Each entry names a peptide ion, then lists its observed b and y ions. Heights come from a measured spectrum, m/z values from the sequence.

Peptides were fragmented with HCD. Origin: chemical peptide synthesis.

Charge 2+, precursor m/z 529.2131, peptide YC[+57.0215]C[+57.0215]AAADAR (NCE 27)
175.119 2 y1
246.156 27 y2
324.101 35 b2
361.183 4 y3
367.666 3 y7²⁺
432.220 11 y4
447.681 32 y8²⁺
484.132 8 b3
503.257 22 y5
555.169 3 b4
574.294 32 y6
626.206 3 b5
734.325 100 y7
812.270 6 b7
894.356 10 y8

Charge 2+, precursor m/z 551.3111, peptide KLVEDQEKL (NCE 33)
132.102 12 y1
242.186 28 b2
260.197 37 y2
341.255 22 b3
389.239 9 y3
470.297 9 b4
485.764 6 b8²⁺
517.298 12 y4
585.324 19 b5
632.325 16 y5
713.383 9 b6
761.368 25 y6
842.425 47 b7
860.436 100 y7
970.520 6 b8
973.520 53 y8

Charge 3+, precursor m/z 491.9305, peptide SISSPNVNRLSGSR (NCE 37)
175.119 6 y1
201.123 11 b2
288.155 1 b3
319.172 1 y3
406.204 3 y4
444.754 2 y8²⁺
501.776 4 y9²⁺
519.289 4 y5
550.302 22 y10²⁺
593.818 11 y11²⁺
637.334 100 y12²⁺

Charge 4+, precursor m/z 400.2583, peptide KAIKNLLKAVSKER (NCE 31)
175.119 51 y1
200.139 20 b2
216.632 4 y3²⁺
260.148 20 y4²⁺
304.162 53 y2
309.682 12 y5²⁺
313.223 20 b3
345.201 14 y6²⁺
348.557 6 y9³⁺
386.572 6 y10³⁺
391.268 4 b7²⁺
409.248 73 y7²⁺
429.270 20 y11³⁺
432.257 39 y3
441.318 12 b4
465.790 51 y8²⁺
466.965 22 y12³⁺
490.644 78 y13³⁺
490.834 8 b9²⁺
519.289 100 y4
522.332 29 y9²⁺
579.354 43 y10²⁺
618.357 35 y5
643.401 45 y11²⁺
668.445 6 b6
689.394 67 y6
699.943 4 y12²⁺
781.529 4 b7
817.489 14 y7
930.573 2 y8

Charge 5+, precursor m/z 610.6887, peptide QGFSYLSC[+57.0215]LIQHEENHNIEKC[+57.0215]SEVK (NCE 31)
147.113 67 y1
186.087 21 b2
246.181 83 y2
333.156 27 b3
375.224 6 y3
420.188 21 b4
462.256 19 y4
496.758 6 y8²⁺
539.251 8 y13³⁺
553.779 19 y9²⁺
583.251 60 b5
584.937 27 y14³⁺
622.286 87 y5
665.318 42 y16³⁺
679.330 35 y11²⁺
696.335 19 b6
703.013 48 y17³⁺
724.337 6 b18³⁺
743.851 17 y12²⁺
750.381 37 y6
756.356 42 y18³⁺
785.367 100 y19³⁺
808.373 25 y13²⁺
823.062 10 y20³⁺
876.902 48 y14²⁺
877.416 79 y21³⁺
879.424 44 y7
940.931 19 y15²⁺
992.508 29 y8
997.473 29 y16²⁺
1054.016 12 y17²⁺
1106.551 15 y9

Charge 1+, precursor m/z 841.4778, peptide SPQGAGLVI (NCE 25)
185.092 2 b2
231.170 2 y2
313.151 5 b3
370.172 10 b4
441.209 29 b5
498.231 18 b6
529.334 7 y6
611.315 84 b7
657.393 9 y7
710.383 100 b8
754.446 6 y8

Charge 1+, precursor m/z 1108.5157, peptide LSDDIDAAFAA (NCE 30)
201.123 22 b2
308.160 7 y3
316.150 19 b3
431.177 100 b4
544.261 21 b5
659.288 24 b6
730.325 26 b7
801.362 32 b8